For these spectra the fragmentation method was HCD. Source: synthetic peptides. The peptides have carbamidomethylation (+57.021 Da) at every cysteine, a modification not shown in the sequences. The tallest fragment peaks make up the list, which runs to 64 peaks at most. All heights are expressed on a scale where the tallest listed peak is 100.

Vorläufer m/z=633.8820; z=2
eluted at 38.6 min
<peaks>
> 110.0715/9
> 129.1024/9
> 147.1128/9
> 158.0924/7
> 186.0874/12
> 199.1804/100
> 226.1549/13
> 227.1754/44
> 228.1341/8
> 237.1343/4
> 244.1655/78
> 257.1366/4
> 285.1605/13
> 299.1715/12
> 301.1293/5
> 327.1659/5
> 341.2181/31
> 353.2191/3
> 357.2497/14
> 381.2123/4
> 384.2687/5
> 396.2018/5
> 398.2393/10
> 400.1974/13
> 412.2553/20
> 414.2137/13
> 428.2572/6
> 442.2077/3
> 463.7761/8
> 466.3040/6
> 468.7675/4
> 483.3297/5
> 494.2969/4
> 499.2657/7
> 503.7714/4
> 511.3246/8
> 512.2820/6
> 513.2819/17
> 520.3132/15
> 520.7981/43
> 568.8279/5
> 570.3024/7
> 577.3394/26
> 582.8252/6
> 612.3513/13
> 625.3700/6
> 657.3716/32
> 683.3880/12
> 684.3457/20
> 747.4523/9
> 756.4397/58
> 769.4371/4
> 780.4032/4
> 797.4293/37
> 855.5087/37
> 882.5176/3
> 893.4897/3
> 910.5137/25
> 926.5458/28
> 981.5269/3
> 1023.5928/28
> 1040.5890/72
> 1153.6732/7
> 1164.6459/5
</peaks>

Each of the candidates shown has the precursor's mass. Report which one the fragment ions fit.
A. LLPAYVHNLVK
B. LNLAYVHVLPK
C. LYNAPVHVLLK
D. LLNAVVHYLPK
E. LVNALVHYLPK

D
Matching the b and y ions to the spectrum gives 6 for A, 15 for B, 3 for C, 21 for D and 13 for E.

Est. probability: 0.99
Ions assigned: {"147.1128": "y1", "244.1655": "y2", "357.2497": "y3", "520.3132": "y4", "657.3716": "y5", "756.4397": "y6", "855.5087": "y7", "428.2572": "y7(2+)", "926.5458": "y8", "463.7761": "y8(2+)", "1040.5890": "y9", "520.7981": "y9(2+)", "1153.6732": "y10", "577.3394": "y10(2+)", "227.1754": "b2", "341.2181": "b3", "412.2553": "b4", "511.3246": "b5", "747.4523": "b7", "910.5137": "b8", "1023.5928": "b9", "129.1024": "y1-H2O", "226.1549": "y2-H2O", "512.2820": "y9-NH3(2+)", "568.8279": "y10-NH3(2+)", "494.2969": "b5-NH3", "893.4897": "b8-NH3", "199.1804": "a2", "483.3297": "a5", "882.5176": "a8", "625.3700": "prec-NH3(2+)", "158.0924": "NA-CO internal", "186.0874": "NA internal", "228.1341": "LN internal", "237.1343": "VH internal", "299.1715": "LNA internal", "301.1293": "HY internal", "398.2393": "LNAV internal", "400.1974": "VHY internal", "414.2137": "HYL internal", "499.2657": "VVHY internal", "513.2819": "VHYL internal", "110.0715": "immonium H"}